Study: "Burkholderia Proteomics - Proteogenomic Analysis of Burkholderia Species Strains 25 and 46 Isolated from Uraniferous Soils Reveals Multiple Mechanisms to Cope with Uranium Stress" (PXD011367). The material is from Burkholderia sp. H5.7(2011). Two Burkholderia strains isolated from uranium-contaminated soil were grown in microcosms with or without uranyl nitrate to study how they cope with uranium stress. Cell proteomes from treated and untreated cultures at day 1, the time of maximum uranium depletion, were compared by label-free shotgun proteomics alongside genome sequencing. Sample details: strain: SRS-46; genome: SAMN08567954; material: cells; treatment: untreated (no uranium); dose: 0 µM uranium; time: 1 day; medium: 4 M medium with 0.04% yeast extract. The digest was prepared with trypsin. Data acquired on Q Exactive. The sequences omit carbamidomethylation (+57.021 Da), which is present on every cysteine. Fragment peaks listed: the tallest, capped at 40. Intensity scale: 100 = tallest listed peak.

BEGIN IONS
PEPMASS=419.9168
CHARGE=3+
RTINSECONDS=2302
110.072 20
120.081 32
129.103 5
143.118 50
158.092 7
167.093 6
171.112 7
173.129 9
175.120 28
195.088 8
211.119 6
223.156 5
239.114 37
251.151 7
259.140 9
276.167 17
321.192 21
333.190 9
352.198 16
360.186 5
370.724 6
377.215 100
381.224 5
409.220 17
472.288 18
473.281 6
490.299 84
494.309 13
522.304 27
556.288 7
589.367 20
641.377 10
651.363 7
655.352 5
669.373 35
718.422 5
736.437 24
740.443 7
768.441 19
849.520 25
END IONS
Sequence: GLTHIFVLTTR
Probability: 0.99
Alternatives: none found
Mods: none
Monoisotopic mass: 1256.7241 Da
Explained intensity: 89%
Observed mass: 1256.729 Da
Order not fixed by the main ion series: G1-L2, T3-H4
Assigned peaks: 175.12 (y1); 276.17 (y2); 377.22 (y3); 490.30 (y4); 589.37 (y5); 736.44 (y6); 849.52 (y7); 171.11 (b2); 409.22 (b4); 522.30 (b5); 669.37 (b6); 768.44 (b7); 158.09 (y1-NH3); 259.14 (y2-NH3); 360.19 (y3-NH3); 472.29 (y4-H2O); 718.42 (y6-H2O); 651.36 (b6-H2O); 143.12 (a2); 381.22 (a4); 494.31 (a5); 641.38 (a6); 740.44 (a7); 211.12 (int(TH-CO)); 223.16 (int(HI-CO)); 239.11 (int(TH)); 251.15 (int(HI)); 352.20 (int(LTH)); 110.07 (imm H); 120.08 (imm F)